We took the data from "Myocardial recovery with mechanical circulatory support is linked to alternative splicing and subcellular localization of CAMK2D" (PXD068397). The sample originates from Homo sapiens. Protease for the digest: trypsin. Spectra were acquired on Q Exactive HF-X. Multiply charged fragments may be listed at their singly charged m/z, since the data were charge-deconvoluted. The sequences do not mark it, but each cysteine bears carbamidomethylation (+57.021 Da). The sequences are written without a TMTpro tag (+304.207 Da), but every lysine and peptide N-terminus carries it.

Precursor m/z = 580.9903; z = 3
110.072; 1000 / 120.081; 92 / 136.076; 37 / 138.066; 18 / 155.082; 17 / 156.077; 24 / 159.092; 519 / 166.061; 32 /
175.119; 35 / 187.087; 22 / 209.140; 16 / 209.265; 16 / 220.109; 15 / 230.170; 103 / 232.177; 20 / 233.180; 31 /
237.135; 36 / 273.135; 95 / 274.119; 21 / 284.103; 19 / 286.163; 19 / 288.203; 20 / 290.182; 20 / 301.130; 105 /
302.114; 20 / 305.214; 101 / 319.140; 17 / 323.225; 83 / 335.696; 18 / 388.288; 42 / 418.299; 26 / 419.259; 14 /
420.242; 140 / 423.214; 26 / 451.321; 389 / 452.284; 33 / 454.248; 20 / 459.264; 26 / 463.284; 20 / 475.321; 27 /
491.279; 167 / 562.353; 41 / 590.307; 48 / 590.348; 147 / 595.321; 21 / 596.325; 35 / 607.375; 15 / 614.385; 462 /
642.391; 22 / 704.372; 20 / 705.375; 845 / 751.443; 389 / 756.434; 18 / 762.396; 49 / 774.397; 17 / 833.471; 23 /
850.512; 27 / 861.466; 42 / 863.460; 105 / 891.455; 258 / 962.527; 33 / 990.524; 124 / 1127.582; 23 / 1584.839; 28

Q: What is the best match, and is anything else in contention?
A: DAVDWVHYK [0.99]

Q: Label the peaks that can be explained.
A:
| m/z | ion |
|---|---|
| 110.072 | immonium H |
| 136.076 | immonium Y |
| 159.092 | immonium W |
| 209.140 | internal VH-CO |
| 237.135 | internal VH |
| 273.135 | internal HY-CO |
| 274.119 | internal DW-CO |
| 301.130 | internal HY |
| 302.114 | internal DW |
| 305.214 | tag ion |
| 420.242 | b1 |
| 423.214 | internal WVH |
| 451.321 | y1 |
| 463.284 | a2 |
| 491.279 | b2 |
| 562.353 | a3 |
| 590.348 | b3 |
| 614.385 | y2 |
| 705.375 | b4 |
| 751.443 | y3 |
| 850.512 | y4 |
| 863.460 | a5 |
| 891.455 | b5 |
| 962.527 | a6 |
| 990.524 | b6 |
| 1127.582 | b7 |

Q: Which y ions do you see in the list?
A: y1, y2, y3 and y4.

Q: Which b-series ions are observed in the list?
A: b1, b2, b3, b4, b5, b6 and b7.

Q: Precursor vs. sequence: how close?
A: A theoretical m/z of 580.9903 puts the error at -0.1 ppm.

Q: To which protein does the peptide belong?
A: Cytosolic purine 5'-nucleotidase (NT5C2, P49902), residues 203 to 211.